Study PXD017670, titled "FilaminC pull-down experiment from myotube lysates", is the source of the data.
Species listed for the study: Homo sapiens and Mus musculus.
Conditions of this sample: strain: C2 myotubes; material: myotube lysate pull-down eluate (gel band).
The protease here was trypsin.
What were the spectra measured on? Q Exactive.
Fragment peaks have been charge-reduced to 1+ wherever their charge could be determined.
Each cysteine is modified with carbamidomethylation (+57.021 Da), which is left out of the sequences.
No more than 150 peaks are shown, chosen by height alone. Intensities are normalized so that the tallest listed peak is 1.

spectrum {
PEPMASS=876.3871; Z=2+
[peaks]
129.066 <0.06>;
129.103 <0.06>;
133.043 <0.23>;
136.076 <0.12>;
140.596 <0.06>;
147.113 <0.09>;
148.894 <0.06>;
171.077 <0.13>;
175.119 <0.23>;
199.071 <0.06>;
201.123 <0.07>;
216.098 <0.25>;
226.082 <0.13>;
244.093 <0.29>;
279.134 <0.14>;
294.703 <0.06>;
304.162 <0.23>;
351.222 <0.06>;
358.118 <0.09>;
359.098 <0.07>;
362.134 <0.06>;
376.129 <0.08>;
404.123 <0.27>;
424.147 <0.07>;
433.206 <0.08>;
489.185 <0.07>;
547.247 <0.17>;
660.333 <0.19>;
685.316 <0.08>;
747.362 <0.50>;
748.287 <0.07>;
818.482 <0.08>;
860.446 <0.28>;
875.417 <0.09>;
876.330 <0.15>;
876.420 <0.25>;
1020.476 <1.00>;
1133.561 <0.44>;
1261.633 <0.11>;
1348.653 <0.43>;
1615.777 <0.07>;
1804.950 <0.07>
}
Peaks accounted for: y1 +R (175.119), y2 +E (304.162), y3 +E (433.206), y4 +N (547.247), y5 +L (660.333), y6 +S (747.362), y7 +L (860.446), y8 +C (1020.476), y9 +L (1133.561), y11 +SQ (1348.653), b2 +NE (244.093), b3 +C (404.123), b2-18 (226.082), a2 (216.098), a3 (376.129), internal LS (201.123), imm(C(cam)) (133.043)
Suggested sequence: NECSQLCLSLNEER
Confidence in the match: 99%
Mods: only the fixed ones
Calculated mass: 1750.7614 Da
Mass error: -1.0 ppm
Share of listed intensity explained: 69%
Backbone bonds with an ion: 11 of 13
Protein: Leucine zipper protein 1 (Luzp1, Q8R4U7)
Location: 132-145
Order taken from the database: N1-E2, S4-Q5